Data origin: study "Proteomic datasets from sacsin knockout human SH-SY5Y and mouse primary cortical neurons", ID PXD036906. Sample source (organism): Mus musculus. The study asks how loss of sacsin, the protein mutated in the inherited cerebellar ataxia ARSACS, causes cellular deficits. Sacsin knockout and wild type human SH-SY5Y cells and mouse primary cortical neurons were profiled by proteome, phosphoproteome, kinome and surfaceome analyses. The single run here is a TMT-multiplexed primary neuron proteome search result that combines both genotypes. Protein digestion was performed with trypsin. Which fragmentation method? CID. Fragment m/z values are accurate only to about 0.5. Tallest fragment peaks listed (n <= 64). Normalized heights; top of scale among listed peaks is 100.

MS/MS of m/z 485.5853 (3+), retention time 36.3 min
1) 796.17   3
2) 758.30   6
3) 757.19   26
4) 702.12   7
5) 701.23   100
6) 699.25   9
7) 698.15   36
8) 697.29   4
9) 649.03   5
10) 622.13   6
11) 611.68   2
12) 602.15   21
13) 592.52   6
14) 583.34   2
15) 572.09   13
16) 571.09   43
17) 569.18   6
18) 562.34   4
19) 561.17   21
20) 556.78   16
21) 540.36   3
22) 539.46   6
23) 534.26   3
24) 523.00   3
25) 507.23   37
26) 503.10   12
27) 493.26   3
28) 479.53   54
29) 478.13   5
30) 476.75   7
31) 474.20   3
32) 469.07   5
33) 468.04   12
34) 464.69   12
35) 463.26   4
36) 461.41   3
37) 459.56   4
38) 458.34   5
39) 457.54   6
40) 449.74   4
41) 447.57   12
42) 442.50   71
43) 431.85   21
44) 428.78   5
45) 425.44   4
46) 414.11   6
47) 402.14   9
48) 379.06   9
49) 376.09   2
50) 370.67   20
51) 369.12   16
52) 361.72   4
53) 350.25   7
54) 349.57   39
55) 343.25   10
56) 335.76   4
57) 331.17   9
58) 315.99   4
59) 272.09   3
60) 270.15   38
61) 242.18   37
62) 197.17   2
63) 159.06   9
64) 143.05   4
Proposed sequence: [TMT6plex]-MAEHWEVAPR, firm
Modifications: a TMT 6/10/11-plex tag on the N-terminus
Theoretical neutral mass: 1453.7339 Da
Precursor error: +0.1 ppm
Intensity explained: 52%
Backbone bonds with an ion: 7 of 9
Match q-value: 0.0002
Source protein: YLP motif-containing protein 1 (Ylpm1, Q9R0I7)
Location: 1223-1232
Protein's organism: Mus musculus
Observed mass: 1453.734 Da
Explained peaks: 159.06 immonium W, 272.09 y2, 343.25 y3, 349.57 b4^2, 379.06 y6^2, 414.11 b2-H2O, 431.85 b2, 442.50 b5^2, 447.57 y7^2, 479.53 prec-H2O^3, 503.10 y8-H2O^2, 507.23 b6^2, 556.78 b7^2, 561.17 b3, 562.34 b3 isotope, 571.09 y5, 572.09 y5 isotope, 698.15 b4, 699.25 b4 isotope, 757.19 y6, 758.30 y6 isotope